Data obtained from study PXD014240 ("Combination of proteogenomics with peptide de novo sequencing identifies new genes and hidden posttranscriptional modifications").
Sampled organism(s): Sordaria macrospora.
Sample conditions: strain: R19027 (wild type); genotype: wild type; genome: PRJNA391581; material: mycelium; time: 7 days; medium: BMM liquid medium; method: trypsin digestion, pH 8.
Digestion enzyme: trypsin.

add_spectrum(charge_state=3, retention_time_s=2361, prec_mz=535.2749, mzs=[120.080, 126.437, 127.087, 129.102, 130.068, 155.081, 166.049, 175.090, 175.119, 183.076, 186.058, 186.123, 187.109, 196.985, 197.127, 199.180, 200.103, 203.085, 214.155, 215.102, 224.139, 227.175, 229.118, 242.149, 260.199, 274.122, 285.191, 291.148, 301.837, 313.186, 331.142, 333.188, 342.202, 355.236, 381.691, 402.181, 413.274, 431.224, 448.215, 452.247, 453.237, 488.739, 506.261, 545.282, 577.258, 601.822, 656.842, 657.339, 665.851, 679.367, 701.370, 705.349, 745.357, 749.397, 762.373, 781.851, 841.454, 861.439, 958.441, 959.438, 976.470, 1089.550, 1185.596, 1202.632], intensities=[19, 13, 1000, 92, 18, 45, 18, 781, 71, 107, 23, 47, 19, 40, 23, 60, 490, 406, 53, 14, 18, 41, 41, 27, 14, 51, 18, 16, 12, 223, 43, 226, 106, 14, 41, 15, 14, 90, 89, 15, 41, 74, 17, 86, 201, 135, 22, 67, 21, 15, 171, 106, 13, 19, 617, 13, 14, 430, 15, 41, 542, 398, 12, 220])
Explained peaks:
* 175.119 = y1 +R
* 333.188 = y3 +SA
* 448.215 = y4 +D
* 577.258 = y5 +E
* 705.349 = y6 +K
* 762.373 = y7 +G
* 381.691 = y7 2+
* 861.439 = y8 +V
* 431.224 = y8 2+
* 976.470 = y9 +D
* 488.739 = y9 2+
* 1089.550 = y10 +L
* 545.282 = y10 2+
* 1202.632 = y11 +L
* 601.822 = y11 2+
* 665.851 = y12 2+ +Q
* 701.370 = y13 2+ +A
* 203.085 = b2 +AM
* 274.122 = b3 +A
* 402.181 = b4 +Q
* 959.438 = y9-NH3
* 656.842 = y12-H2O 2+
* 657.339 = y12-NH3 2+
* 175.090 = a2
* 186.123 = int GK
* 187.109 = int DV-CO
* 199.180 = int LL-CO
* 200.103 = int AQ
* 214.155 = int QL-CO
* 215.102 = int DV
* 227.175 = int LL
* 229.118 = int LD
* 242.149 = int QL
* 285.191 = int VGK
* 313.186 = int AQL
* 331.142 = int MAQ
* 342.202 = int LLD
* 355.236 = int QLL
Top hit: AMAQLLDVGKEDSAR 99%
Mods: none; Formula: C66H114N20O24S; Matched intensity: 79%; Bonds covered: 12 of 14; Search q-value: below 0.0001; Protein match: DUF292-domain-containing protein (SMACR_01828, A0A8S9A2Z4); Position in protein: 40-54; Precursor neutral mass: 1602.803 Da; Residues whose order the peaks leave open: A1-M2, S13-A14